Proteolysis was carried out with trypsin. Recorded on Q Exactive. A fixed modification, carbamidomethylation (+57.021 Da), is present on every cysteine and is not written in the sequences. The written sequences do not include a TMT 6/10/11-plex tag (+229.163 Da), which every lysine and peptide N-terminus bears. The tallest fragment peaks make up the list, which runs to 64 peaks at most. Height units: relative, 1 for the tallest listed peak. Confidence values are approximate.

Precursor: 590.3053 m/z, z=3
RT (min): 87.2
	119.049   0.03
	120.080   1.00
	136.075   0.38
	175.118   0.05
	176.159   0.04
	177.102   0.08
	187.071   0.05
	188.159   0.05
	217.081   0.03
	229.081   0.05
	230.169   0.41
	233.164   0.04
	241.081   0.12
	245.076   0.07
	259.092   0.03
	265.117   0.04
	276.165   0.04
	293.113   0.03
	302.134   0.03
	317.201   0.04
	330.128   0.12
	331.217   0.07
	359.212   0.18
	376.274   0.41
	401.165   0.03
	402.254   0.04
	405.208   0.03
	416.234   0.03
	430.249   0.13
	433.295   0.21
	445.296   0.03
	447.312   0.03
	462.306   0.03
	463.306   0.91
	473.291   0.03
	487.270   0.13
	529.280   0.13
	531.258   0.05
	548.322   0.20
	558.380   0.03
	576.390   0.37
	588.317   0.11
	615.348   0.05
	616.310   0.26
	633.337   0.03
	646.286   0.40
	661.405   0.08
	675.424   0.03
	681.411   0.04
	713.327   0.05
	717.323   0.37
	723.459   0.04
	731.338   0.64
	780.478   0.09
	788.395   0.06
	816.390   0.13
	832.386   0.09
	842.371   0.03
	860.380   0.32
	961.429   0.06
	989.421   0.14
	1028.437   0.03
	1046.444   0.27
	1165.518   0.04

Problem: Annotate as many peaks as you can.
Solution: F immonium = 120.080 | internal-GE = 187.071 | internal-ED-CO = 217.081 | intact tag = 230.169 | internal-EE-H2O = 241.081 | internal-ED = 245.076 | internal-EE = 259.092 | a1 = 331.217 | b1 = 359.212 | y1 = 376.274 | a2 = 402.254 | b2 = 430.249 | y2-H2O = 445.296 | y2 = 463.306 | b3 = 487.270 | y3-H2O = 558.380 | y3 = 576.390 | a4 = 588.317 | b4 = 616.310 | b5-H2O = 713.327 | y4 = 723.459 | b5 = 731.338 | y5 = 780.478 | a6 = 832.386 | b6-H2O = 842.371 | b6 = 860.380 | a7 = 961.429 | b7 = 989.421 | b8-H2O = 1028.437 | b8 = 1046.444

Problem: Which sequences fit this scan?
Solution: EAGEDEEGFLSK (prob. 99%)